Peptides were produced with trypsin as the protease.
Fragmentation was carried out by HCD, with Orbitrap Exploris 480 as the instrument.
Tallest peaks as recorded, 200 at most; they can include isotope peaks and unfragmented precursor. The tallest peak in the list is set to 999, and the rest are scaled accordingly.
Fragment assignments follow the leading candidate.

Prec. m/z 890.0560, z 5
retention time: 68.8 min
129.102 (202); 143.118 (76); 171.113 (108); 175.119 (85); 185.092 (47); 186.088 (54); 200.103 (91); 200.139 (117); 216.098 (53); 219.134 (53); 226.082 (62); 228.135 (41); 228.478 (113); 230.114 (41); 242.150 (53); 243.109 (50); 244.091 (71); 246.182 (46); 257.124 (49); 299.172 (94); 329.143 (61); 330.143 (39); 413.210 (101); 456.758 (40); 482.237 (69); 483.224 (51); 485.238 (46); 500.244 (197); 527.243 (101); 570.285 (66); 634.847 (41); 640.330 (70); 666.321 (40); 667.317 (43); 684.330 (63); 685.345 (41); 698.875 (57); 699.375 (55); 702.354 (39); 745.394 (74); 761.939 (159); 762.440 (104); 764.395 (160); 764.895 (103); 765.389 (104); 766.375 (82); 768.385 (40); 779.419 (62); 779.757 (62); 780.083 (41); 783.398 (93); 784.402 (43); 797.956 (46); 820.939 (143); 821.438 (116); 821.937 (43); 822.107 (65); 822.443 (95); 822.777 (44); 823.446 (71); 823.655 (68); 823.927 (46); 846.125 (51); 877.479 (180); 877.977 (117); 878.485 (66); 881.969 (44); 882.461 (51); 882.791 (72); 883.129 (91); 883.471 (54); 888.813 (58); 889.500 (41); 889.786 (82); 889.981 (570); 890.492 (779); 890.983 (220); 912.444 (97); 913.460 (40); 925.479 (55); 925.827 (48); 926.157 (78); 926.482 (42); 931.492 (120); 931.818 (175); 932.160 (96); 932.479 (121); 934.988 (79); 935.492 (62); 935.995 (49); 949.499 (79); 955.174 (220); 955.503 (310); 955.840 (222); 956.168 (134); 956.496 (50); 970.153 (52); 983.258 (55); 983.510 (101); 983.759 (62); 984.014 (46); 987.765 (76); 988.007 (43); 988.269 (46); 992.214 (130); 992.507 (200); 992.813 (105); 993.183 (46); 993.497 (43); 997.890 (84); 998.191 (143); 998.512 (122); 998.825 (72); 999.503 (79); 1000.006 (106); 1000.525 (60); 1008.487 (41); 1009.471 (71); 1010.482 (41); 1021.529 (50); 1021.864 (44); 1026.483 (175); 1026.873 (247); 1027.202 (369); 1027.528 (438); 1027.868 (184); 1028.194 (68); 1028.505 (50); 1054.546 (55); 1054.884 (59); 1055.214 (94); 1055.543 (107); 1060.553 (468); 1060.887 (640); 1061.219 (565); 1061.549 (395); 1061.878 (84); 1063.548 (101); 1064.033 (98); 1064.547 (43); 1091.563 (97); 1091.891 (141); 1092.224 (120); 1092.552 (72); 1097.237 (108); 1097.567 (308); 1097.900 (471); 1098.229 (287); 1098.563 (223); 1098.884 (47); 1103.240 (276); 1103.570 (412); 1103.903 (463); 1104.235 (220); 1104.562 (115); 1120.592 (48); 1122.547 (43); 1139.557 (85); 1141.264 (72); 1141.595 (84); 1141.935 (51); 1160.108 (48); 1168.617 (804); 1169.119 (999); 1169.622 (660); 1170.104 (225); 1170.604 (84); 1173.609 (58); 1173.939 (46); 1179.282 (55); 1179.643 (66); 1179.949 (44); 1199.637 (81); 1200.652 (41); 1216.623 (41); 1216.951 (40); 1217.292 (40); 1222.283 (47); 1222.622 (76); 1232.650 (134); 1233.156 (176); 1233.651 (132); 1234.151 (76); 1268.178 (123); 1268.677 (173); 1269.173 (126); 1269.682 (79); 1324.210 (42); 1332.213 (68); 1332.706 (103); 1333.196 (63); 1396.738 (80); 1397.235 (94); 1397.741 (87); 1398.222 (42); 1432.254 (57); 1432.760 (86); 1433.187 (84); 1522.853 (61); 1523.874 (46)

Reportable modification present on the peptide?
No reportable modification.

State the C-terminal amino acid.
The residue is arginine (R).

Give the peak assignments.
y1 +R: 175.119
y7²⁺: 456.758
y10²⁺ +NIE: 634.847
y11 +Q: 1396.738
y11²⁺: 698.875
y12²⁺ +M: 764.395
y13²⁺ +L: 820.939
y14²⁺ +I: 877.479
y15²⁺ +D: 934.988
y16²⁺ +E: 999.503
y17²⁺ +Q: 1063.548
y19²⁺ +PL: 1168.617
y19³⁺: 779.419
y20²⁺ +K: 1232.650
y20³⁺: 822.107
y21²⁺ +A: 1268.178
y22²⁺ +Q: 1332.213
y23³⁺ +E: 931.492
y24²⁺ +A: 1432.254
y24³⁺: 955.174
y26³⁺ +SQ: 1026.873
y27³⁺ +T: 1060.553
y28³⁺ +Q: 1103.240
b2 +VA: 171.113
b3 +Q: 299.172
b4 +N: 413.210
b5 +S: 500.244
b7 +PS: 684.330
b8 +V: 783.398
b9 +E: 912.444
b10 +N: 1026.483
b11 +I: 1139.557
y17-H2O²⁺: 1054.546
y19-NH3²⁺: 1160.108
b5-H2O: 482.237
b5-NH3: 483.224
b7-H2O: 666.321
b7-NH3: 667.317
b8-NH3: 766.375
b10-H2O: 1008.487
b10-NH3: 1009.471
b11-NH3: 1122.547
b23-NH3²⁺: 1216.623
a2: 143.118
SP internal: 185.092
AQ internal: 200.103
AK internal: 200.139
SQ internal: 216.098
EN-H2O internal: 226.082
NI internal: 228.135
QT internal: 230.114
IQ internal: 242.150
QN internal: 243.109
EN internal: 244.091
QAE internal: 329.143
QNS internal: 330.143
ENIQ internal: 485.238
PSVEN internal: 527.243
PSVENI internal: 640.330
y11²⁺ isotope: 699.375
y12²⁺ isotope: 764.895
y19³⁺ isotope: 779.757
b8 isotope: 784.402
y13²⁺ isotope: 821.438
y13²⁺ 2nd isotope: 821.937
y20³⁺ isotope: 822.443
y20³⁺ 2nd isotope: 822.777
y14²⁺ isotope: 877.977
y14²⁺ 2nd isotope: 878.485
y23³⁺ isotope: 931.818
y23³⁺ 2nd isotope: 932.160
y15²⁺ isotope: 935.492
y15²⁺ 2nd isotope: 935.995
y24³⁺ isotope: 955.503
y24³⁺ 2nd isotope: 955.840
y24³⁺ 3rd isotope: 956.168
y16²⁺ isotope: 1000.006
b10-NH3 isotope: 1010.482
y26³⁺ isotope: 1027.202
y26³⁺ 2nd isotope: 1027.528
y26³⁺ 3rd isotope: 1027.868
y27³⁺ isotope: 1060.887
y27³⁺ 2nd isotope: 1061.219
y27³⁺ 3rd isotope: 1061.549
y28³⁺ isotope: 1103.570
y28³⁺ 2nd isotope: 1103.903
y28³⁺ 3rd isotope: 1104.235
y19²⁺ isotope: 1169.119
y19²⁺ 2nd isotope: 1169.622
y20²⁺ isotope: 1233.156
y20²⁺ 2nd isotope: 1233.651
y20²⁺ 3rd isotope: 1234.151
y21²⁺ isotope: 1268.677
y21²⁺ 2nd isotope: 1269.173
y21²⁺ 3rd isotope: 1269.682
y22²⁺ isotope: 1332.706
y22²⁺ 2nd isotope: 1333.196
y11 isotope: 1397.741
y24²⁺ isotope: 1432.760

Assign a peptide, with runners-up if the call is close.
VAQNSPSVENIQTSQAEQAKPLQEDILMQNIETVHPFRR
Estimated confidence: high

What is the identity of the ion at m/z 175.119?
m/z 175.119 corresponds to y1, i.e. the last residue (R), charge 1+.